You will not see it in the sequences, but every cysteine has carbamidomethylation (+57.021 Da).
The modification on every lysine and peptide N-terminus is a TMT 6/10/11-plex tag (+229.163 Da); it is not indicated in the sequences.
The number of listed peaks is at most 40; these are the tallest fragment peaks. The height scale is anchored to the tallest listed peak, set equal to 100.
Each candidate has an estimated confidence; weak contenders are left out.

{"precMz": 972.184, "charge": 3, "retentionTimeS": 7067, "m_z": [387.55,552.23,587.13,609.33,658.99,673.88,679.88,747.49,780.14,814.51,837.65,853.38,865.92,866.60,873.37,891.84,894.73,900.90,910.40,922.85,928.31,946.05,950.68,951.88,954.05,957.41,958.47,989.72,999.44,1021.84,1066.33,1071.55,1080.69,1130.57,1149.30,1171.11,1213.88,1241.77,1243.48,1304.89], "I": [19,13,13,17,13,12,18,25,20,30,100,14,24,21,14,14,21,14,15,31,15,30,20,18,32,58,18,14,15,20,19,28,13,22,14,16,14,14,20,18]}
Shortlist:
1. KAN[Deamidated]DITDEVLDGLNPIQTDVER - 0.90
Elemental formula: C119[13C]8H210N30[15N]2O45
Calculated monoisotopic mass: 2913.5337 Da
Share of listed intensity explained: 44%
Bonds covered: 10 of 21
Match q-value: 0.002
Order taken from the database: K1-N3, D4-T6, V9-L10, P15-I16, Q17-R22
Fragment annotation:
387.55	b_3(2+)
552.23	b_6(2+)
609.33	b_7(2+)
673.88	b_8(2+)
747.49	y_6
780.14	b_10(2+)
837.65	b_11(2+)
865.92	b_12(2+)
922.85	b_13(2+)
957.41	y_8
958.47	y_8 13C
1071.55	y_9 or y_19(2+)
1241.77	y_11

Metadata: The sample analysed here came from Homo sapiens. Recorded for this sample: fraction: 17. Enzymatic digestion was performed using trypsin. Note that the data were acquired on Orbitrap Fusion Lumos with CID fragmentation. Fragment m/z values are accurate only to about 0.5.